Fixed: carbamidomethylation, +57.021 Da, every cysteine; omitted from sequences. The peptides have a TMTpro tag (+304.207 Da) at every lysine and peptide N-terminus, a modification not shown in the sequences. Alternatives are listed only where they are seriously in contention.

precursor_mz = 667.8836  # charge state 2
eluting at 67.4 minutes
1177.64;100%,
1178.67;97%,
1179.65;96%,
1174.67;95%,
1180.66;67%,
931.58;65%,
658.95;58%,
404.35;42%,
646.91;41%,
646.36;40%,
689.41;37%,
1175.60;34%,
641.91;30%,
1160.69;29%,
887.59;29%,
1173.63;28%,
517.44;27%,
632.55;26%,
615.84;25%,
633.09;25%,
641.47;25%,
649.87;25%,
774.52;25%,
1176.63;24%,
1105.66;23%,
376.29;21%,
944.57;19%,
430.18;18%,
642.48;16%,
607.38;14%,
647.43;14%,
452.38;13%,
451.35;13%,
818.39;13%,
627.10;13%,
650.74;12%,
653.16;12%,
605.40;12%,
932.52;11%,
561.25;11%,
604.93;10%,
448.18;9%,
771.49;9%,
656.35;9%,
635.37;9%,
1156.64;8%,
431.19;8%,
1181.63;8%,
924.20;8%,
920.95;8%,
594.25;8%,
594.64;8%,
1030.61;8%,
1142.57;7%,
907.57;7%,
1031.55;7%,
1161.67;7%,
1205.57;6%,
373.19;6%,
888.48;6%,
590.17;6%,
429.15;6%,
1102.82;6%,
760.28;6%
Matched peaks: {"448.18": "y(4)", "561.25": "y(5) +L", "689.41": "y(6) +Q", "818.39": "y(7) +E", "931.58": "y(8) +L", "404.35": "b(1) +V", "517.44": "b(2) +L", "646.36": "b(3) +E", "774.52": "b(4) +Q", "887.59": "b(5) +L", "944.57": "b(6) +G", "1160.69": "b(8) +SE", "373.19": "y(3)-H2O", "1142.57": "b(8)-H2O", "376.29": "a(1)", "658.95": "p-H2O 2+", "888.48": "b(5) iso1", "932.52": "y(8) iso1", "1161.67": "b(8) iso1"}
Ranking:
- VLEQLGSER | firm
Mass error: +0.0 ppm
Matched intensity: 31%
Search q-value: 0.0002
Protein: Cobalt-precorrin-6y C5-methyltransferase (KY5_6088c, A0A291QHW5)
Protein positions: 184-192
Organism: Streptomyces formicae
Neutral mass: 1333.753 Da

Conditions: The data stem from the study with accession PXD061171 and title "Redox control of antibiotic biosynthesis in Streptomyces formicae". Species of origin: Streptomyces formicae. Experimental condition: material: whole-cell biomass; medium: SFM agar; time: 5 days growth. Cleaved with trypsin. Instrument: Orbitrap Eclipse, CID. The fragment scans are low resolution (about ±0.5 m/z).